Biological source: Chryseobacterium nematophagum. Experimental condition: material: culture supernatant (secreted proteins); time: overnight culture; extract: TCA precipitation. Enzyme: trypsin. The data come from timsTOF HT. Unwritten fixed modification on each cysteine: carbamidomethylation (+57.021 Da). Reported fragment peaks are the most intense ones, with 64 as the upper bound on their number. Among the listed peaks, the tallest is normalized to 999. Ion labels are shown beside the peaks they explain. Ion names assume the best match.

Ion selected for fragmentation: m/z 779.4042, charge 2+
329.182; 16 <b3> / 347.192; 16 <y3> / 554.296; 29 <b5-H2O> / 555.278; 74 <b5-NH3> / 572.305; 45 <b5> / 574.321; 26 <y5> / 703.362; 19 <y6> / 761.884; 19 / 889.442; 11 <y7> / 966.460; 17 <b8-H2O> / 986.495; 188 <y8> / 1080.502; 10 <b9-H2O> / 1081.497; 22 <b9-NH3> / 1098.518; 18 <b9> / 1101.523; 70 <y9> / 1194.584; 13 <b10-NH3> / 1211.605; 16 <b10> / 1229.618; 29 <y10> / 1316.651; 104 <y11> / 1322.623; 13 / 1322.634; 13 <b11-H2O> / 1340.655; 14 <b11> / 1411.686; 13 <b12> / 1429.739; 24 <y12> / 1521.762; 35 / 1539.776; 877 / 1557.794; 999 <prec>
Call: QLSKDPWENIEAK
Certainty: very high, 99%
Formula: C69H108N18O23
Error: +6.7 ppm
Intensity explained: 65%
Order not fixed by the main ion series: none